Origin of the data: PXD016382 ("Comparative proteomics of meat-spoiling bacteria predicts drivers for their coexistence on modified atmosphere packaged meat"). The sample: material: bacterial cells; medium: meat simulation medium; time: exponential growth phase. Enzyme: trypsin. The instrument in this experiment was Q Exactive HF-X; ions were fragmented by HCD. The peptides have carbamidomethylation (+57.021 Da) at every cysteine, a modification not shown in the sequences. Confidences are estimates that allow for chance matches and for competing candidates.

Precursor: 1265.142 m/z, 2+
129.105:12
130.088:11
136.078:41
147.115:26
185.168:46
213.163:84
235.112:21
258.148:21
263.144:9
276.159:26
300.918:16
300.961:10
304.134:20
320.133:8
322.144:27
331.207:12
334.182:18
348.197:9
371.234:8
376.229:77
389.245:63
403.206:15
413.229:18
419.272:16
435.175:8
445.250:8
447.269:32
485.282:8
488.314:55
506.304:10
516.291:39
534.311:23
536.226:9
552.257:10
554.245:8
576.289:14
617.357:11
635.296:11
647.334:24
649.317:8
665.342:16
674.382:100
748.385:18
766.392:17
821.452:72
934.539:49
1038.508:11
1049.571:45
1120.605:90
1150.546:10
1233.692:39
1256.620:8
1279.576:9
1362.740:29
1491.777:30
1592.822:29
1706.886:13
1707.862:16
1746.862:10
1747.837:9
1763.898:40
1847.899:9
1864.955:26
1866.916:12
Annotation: y6 (674.382); y10 (1120.605); b2 (213.163); b3 (376.229); y7 (821.452); y3 (389.245); y4 (488.314); y8 (934.539); a2 (185.168); y9 (1049.571); immonium Y (136.078); y16 (1763.898); b5-H2O (516.291); y11 (1233.692); b4 (447.269); y13 (1491.777); y14 (1592.822); y12 (1362.740); int YAS (322.144); y17 (1864.955); y2 (276.159); y1 (147.115); b6-H2O (647.334); y2-H2O (258.148); int YA (235.112); int YAS-H2O (304.134); int VYA (334.182); b7-H2O (748.385); b7 (766.392); a4 (419.272); b6 (665.342); y15 (1706.886); y1-H2O (129.105); y5 (617.357); y1-NH3 (130.088); b10 (1038.508); y21-NH3^2+ (1150.546); y16-NH3 (1746.862); int VY (263.144); b12-NH3 (1279.576); int SMT (320.133); prec-NH3^2+ (1256.620); y3-H2O (371.234)
Assignment: IVYASMTGNTEEIADLFGEVLEK - 99%
Elemental formula: C112H177N25O39S
Explained intensity: 85%
Source protein: Flavodoxin (ykuP, A0A1D2K8N1)
Position in protein: 6-28
Taxon: Brochothrix thermosphacta
Observed mass: 2528.269 Da